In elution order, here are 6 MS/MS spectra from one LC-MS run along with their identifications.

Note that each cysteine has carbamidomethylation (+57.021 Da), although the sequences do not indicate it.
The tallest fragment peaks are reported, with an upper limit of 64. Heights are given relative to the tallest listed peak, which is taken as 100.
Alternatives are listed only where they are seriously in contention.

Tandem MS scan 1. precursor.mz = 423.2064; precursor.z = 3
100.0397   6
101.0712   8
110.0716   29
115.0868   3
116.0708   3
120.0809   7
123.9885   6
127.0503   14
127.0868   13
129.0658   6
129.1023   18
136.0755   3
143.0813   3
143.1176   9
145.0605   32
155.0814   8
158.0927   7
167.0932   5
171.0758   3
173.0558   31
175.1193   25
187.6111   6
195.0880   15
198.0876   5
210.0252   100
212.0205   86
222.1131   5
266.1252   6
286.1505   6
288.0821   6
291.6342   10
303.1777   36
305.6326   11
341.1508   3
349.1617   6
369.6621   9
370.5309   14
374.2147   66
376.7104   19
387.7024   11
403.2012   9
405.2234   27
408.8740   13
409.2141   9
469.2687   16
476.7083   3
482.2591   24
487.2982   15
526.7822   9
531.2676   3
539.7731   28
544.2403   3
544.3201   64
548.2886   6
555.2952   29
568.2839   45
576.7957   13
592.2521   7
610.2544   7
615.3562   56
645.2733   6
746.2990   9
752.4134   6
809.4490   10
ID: [+43.0058]-N[+0.9840]GDKGHAGLAGAR
Estimated probability: 90%
Taxon: Homo sapiens
Assignments:
110.07,immonium H
158.09,y1-NH3
175.12,y1
187.61,y4^2
266.13,GHA internal
286.15,y3-NH3
303.18,y3
370.53,y12^3
374.21,y4
376.71,y8^2
405.22,y9^2
469.27,y10^2
487.30,y5
526.78,y11^2
544.32,y6
555.30,y12^2
615.36,y7
752.41,y8

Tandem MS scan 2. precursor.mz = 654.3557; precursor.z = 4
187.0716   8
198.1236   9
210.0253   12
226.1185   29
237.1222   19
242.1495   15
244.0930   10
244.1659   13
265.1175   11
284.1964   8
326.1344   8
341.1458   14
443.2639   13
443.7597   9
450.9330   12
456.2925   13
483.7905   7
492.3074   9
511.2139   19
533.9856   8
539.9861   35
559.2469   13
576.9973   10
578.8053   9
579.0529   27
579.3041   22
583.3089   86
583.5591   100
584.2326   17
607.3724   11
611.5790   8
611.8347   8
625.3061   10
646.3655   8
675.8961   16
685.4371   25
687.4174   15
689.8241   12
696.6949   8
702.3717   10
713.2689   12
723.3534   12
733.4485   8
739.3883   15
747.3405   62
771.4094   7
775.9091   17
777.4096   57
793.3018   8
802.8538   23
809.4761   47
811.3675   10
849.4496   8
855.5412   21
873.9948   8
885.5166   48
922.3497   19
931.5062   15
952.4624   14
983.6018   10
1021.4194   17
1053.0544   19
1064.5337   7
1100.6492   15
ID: LGLPQDQDEPGLHLSKPTSSIRPK selected as M+1
Estimated probability: 90%
Taxon: Homo sapiens
Assignments:
244.17,y2
284.20,b3
341.15,PQD internal
443.26,y8^2
450.93,y12^3
539.99,y15^3
583.31,y21^4
583.56,y21^4 isotope
584.23,PQDQD internal
607.37,y11^2
611.58,y22^4
611.83,y22^4 isotope
675.90,y12^2
687.42,y6
702.37,y19^3
777.41,y21^3
809.48,y15^2
873.99,y16^2
885.52,y8
931.51,y17^2
1053.05,y19^2
1100.65,y10

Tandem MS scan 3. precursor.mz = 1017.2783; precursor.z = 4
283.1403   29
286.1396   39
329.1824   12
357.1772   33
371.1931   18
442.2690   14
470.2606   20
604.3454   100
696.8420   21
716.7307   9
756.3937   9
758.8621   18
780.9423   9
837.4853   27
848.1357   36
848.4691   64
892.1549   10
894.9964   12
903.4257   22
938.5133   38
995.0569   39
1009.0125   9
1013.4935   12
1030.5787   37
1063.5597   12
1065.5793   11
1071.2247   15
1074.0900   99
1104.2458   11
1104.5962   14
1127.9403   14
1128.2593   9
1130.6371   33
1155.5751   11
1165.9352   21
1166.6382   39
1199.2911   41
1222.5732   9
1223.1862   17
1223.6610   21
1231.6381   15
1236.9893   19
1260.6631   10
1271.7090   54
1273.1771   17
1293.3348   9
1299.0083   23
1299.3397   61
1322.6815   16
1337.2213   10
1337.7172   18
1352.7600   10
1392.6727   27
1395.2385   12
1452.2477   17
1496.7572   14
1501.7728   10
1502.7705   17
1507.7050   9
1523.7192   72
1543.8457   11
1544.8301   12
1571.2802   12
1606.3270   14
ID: VADALTNAVAHVDDMPNALSALSDLHAHKLRVDPVNFK selected as M+1
Estimated probability: 90%
Taxon: Homo sapiens
Assignments:
283.14,PNA internal
286.14,b3
329.18,a4
357.18,b4
371.19,ADAL internal
442.27,a5
470.26,b5
604.35,y5
696.84,b14^2
756.39,b8
780.94,y13^2
837.49,y14^2
848.14,y23^3
848.47,y23^3 isotope
895.00,y15^2
903.43,b18^2
938.51,y16^2
995.06,y17^2
1030.58,y18^2
1063.56,b11
1065.58,y19-NH3^2
1074.09,y19^2
1130.64,y20^2
1199.29,y33^3
1223.19,y22^2
1236.99,y34^3
1260.66,y35^3
1271.71,y23^2
1299.01,y36^3
1299.34,y36^3 isotope
1322.68,y37^3
1337.22,y24^2
1337.72,y24^2 isotope
1392.67,b14
1452.25,y26^2
1501.77,y27^2
1523.72,b15
1543.85,y13-NH3

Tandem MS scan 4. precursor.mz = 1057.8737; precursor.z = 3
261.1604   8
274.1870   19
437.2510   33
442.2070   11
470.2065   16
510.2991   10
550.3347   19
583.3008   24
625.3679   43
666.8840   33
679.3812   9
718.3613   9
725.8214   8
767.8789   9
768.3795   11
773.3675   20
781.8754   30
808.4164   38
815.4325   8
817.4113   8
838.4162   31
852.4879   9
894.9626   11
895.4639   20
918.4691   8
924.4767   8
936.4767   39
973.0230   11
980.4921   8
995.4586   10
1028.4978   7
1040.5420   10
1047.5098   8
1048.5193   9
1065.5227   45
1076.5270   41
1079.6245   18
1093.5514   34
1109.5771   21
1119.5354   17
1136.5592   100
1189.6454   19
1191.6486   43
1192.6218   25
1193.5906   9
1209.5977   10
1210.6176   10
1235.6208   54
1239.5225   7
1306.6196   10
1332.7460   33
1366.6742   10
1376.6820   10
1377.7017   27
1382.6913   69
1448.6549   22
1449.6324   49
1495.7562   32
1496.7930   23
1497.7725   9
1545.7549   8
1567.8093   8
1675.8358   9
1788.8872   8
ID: QAMLGQVHEVPEGWLIFVAEQEELYVR selected as M+1
Estimated probability: 90%
Taxon: Homo sapiens
Assignments:
261.16,IF internal
274.19,y2
437.25,y3
470.21,PEGW internal
550.33,y4
679.38,y5
773.37,b14-NH3^2
781.88,b14^2
808.42,y6
838.42,b15^2
894.96,b16^2
895.46,b16^2 isotope
918.47,y7-H2O
936.48,y7
1047.51,y8-H2O
1048.52,y8-H2O isotope
1065.52,y8
1076.53,b10-NH3
1093.55,b10
1119.54,y9-NH3
1136.56,y9
1235.62,y10
1376.68,b13
1382.69,y11
1495.76,y12
1675.84,b15
1788.89,b16

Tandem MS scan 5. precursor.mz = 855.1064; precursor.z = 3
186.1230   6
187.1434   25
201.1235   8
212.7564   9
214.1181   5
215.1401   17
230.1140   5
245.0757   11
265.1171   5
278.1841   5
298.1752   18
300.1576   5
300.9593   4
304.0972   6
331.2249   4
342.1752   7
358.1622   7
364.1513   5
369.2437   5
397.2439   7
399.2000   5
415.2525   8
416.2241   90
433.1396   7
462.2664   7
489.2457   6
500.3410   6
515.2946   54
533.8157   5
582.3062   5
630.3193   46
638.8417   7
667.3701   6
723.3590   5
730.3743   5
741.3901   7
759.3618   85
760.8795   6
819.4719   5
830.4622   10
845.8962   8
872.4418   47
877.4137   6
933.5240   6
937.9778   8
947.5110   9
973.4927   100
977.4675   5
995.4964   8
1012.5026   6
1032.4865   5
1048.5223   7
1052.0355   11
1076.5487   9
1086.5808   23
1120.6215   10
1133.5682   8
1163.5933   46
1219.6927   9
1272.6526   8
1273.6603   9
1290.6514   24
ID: LTTVLNSGFLDEWLTLEDVPSGR selected as M+1
Estimated probability: 90%
Taxon: Homo sapiens
Assignments:
187.14,a2
201.12,TV internal
215.14,b2
245.08,DE internal
298.18,b3-H2O
358.16,LDE internal
397.24,b4-H2O
399.20,y4-NH3
415.25,b4
416.22,y4
515.29,y5
630.32,y6
759.36,y7
872.44,y8
973.49,y9
1086.58,y10
1272.65,y11
1273.66,y11 isotope
1290.65,b12

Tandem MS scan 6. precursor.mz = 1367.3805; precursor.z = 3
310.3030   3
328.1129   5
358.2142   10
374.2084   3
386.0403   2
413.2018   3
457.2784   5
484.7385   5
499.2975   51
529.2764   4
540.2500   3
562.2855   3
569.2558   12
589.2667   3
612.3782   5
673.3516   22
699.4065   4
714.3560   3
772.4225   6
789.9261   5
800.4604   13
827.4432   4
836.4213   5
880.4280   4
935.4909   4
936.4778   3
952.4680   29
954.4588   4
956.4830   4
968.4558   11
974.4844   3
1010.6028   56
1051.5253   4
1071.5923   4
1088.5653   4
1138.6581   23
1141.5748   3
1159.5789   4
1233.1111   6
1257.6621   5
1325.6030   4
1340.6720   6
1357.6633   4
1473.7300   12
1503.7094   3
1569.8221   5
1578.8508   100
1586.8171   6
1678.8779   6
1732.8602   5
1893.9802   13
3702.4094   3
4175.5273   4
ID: AWQTATTTLNASNLIYPIFVTDVPDDIQPITSLPGVAR selected as M+1
Estimated probability: 90%
Taxon: Homo sapiens
Assignments:
328.11,PDD internal
358.21,PIF internal
374.21,IYP internal
413.20,TDVP internal
457.28,y9^2
499.30,y5
540.25,b5-H2O
569.26,PDDIQ internal
612.38,y6
673.35,PIFVTD internal
699.41,y7
789.93,y15^2
800.46,y8
956.48,b9-H2O
974.48,b9
1010.60,y10
1138.66,y11
1141.57,b11-H2O
1159.58,b11
1473.73,b14
1569.82,b15-NH3
1578.85,y15
1586.82,b15
1732.86,b16-NH3
1893.98,y18

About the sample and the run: The sample material stems from Homo sapiens. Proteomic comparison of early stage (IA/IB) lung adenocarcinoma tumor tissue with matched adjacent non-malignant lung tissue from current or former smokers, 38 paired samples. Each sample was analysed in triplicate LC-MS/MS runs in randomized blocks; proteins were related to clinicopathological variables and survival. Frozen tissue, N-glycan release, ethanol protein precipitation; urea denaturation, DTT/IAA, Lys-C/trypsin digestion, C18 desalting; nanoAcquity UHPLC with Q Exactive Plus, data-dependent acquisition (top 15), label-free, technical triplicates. The sample: material: lung tissue; clinical group: adjacent non-malignant lung tissue; method: nanoLC-MS/MS, Q Exactive Plus, data-dependent, label-free. Enzyme: trypsin. Fragmentation used: HCD.